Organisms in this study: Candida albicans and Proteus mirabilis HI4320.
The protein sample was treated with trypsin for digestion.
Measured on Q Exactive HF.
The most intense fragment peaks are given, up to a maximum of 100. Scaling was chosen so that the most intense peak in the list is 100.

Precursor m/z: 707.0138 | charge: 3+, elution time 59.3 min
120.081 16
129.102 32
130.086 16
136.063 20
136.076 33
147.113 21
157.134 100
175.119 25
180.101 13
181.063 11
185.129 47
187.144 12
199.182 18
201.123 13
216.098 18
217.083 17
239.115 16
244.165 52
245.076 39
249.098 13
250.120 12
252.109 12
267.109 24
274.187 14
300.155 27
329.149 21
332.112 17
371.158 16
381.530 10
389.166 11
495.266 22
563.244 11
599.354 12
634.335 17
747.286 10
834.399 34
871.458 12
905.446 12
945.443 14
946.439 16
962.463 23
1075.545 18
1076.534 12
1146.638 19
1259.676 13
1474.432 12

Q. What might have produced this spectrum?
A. LADESSQEALIQAMHNHPK [confident, 99%]

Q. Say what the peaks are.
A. 129.10 is y1-H2O, 130.09 is y1-NH3, 147.11 is y1, 157.13 is a2, 185.13 is b2, 216.10 is internal-SQ, 217.08 is internal-ES, 244.17 is y2, 245.08 is internal-DE, 252.11 is internal-HN, 300.16 is b3, 389.17 is internal-HNH, 495.27 is y4, 834.40 is y7, 945.44 is y8-NH3, 946.44 is y8-NH3 isotope, 962.46 is y8, 1075.55 is y9, 1259.68 is y11

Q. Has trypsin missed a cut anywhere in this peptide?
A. The peptide contains none.

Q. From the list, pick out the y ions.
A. y1, y2, y4, y7, y8, y9 and y11.